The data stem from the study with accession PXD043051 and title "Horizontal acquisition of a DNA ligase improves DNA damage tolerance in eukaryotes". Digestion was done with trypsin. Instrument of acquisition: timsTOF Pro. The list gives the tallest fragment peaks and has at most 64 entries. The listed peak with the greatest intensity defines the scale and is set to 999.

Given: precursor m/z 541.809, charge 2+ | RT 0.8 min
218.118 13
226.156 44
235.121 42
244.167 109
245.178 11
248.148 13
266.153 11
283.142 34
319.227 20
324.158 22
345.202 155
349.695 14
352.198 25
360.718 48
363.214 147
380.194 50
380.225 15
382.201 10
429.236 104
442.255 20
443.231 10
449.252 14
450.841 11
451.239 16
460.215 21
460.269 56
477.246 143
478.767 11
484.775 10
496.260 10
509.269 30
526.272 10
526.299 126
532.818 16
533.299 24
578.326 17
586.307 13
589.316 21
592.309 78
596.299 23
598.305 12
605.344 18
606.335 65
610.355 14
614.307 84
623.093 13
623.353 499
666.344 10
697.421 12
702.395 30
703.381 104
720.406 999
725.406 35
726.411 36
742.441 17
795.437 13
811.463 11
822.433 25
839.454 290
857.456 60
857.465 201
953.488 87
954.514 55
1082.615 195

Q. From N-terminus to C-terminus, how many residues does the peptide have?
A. Residues: 10.

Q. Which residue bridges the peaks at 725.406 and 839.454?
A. The two peaks differ by 114.048; this matches asparagine (N), residue mass 114.043.

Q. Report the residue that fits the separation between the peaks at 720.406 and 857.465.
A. The separation is 137.059, consistent with histidine (H) at residue mass 137.059.

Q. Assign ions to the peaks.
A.
y2	244.167
y5	526.299
y6	623.353
y7	720.406
y8	857.465
y8^2+	429.236
y9	954.514
b2	226.156
b3	363.214
b4	460.269
b7	725.406
b8	839.454
y5-NH3	509.269
y7-NH3	703.381
y7-NH3^2+	352.198
b3-H2O	345.202
b4-H2O	442.255
b8-NH3	822.433
a7	697.421
a8	811.463
prec-NH3^2+	533.299
prec	1082.615
internal PH	235.121
internal PPA	266.153
internal PAN	283.142
internal PPAN	380.194
internal PPPAN	477.246

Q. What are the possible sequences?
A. KPHPPPANPK 0.99

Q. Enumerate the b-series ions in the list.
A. b2, b3, b4, b7 and b8.

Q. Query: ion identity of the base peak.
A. The annotation at m/z 720.406 is y7, which stands for the last 7 residues (PPPANPK), charge 1+.